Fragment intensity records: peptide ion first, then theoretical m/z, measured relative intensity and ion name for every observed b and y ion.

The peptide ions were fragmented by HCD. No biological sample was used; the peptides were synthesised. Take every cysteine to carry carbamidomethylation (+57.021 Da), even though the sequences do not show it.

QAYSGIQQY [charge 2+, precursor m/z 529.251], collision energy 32
182.081	100 y1
200.103	7 b2
310.140	20 y2
363.166	7 b3
507.220	10 b5
620.304	8 b6
858.399	8 y7

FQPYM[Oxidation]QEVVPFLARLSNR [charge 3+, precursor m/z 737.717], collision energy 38
175.119	68 y1
276.134	45 b2
489.278	14 y4
537.314	66 y9++
586.849	50 y10++
636.383	89 y11++
700.904	66 y12++
764.933	100 y13++
838.451	40 y14++
919.983	14 y15++
968.509	24 y16++
1073.621	42 y9
1172.690	9 y10

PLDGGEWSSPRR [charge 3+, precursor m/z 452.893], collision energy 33
175.119	12 y1
211.144	10 b2
214.640	1 y3++
301.672	1 y5++
326.171	4 b3
394.712	16 y6++
428.273	3 y3
459.233	2 y7++
487.744	4 y8++
516.255	99 y9++
569.257	1 b6
573.768	100 y10++
602.337	4 y5
630.310	70 y11++
788.416	3 y6
1146.529	1 y10

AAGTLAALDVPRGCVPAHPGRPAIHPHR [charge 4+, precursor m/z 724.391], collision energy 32
143.081	27 b2
175.119	26 y1
200.103	13 b3
301.151	18 b4
409.231	4 y3
414.235	10 b5
414.235	10 y7++
546.290	3 y4
556.309	3 b7
569.323	10 y10++
671.359	15 y18+++
704.382	47 y19+++
721.897	5 y13++
722.385	7 b22+++
742.724	19 y20+++
775.411	4 b16++
780.419	31 y21+++
784.420	4 b9
804.098	63 y22+++
827.464	8 y7
827.777	100 y23+++
829.445	4 b25+++
865.471	42 y24+++
899.154	8 y25+++
918.161	28 y26+++
941.840	4 y27+++